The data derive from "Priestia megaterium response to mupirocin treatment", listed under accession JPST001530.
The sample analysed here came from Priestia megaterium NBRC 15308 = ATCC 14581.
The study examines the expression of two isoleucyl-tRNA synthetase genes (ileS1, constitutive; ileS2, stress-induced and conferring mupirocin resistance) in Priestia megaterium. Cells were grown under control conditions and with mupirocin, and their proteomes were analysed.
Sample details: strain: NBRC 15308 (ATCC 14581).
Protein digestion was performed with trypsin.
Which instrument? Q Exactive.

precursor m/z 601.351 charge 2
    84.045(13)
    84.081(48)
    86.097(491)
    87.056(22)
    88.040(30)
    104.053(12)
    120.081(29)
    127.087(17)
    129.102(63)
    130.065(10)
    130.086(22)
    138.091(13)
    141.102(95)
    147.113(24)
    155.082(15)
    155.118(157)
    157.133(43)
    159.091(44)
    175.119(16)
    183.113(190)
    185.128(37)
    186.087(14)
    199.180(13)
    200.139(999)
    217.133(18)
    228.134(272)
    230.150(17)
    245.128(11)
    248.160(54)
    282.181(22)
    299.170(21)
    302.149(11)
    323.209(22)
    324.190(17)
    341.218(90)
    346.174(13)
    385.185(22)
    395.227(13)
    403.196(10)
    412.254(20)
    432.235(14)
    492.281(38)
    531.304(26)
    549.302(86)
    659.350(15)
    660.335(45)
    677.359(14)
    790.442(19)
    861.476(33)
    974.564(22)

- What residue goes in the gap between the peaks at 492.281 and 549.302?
  The gap equals 57.021 and corresponds to glycine (G), which has a residue mass of 57.021.

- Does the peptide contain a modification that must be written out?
  No, there is none to report.

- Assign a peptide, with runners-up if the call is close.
  NIIAIQGPFTK
Probability: 99%
Lower-ranked matches: none in contention

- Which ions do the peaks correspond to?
  200.139	a2
86.097	imm L/I
228.134	b2
341.218	b3
549.302	y5
129.102	y1-H2O
248.160	y2
84.081	imm K-NH3
660.335	y6-NH3
157.133	int(IA-CO)
492.281	y4
185.128	int(IA)
861.476	y8
120.081	imm F
147.113	y1
974.564	y9
323.209	b3-H2O
130.086	y1-NH3
87.056	a1
299.170	int(IQG)
412.254	b4
790.442	y7
217.133	int(PF-CO)
230.150	y2-H2O
127.087	int(GP-CO)
324.190	b3-NH3
155.082	int(GP)
659.350	y6-H2O
677.359	y6
186.087	int(QG)
346.174	int(PFT)
395.227	y3
84.045	imm Q-NH3
245.128	int(PF)
302.149	int(GPF)
403.196	int(GPFT)

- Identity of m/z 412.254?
  The m/z 412.254 peak is b4, meaning the first 4 residues (NIIA), charge 1+.

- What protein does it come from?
  Cobalt-precorrin-6A reductase (cbiJ, O87691), residues 175 to 185 (shared; other genes: 1).

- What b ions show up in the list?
  b2, b3 and b4.

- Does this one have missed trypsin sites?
  None.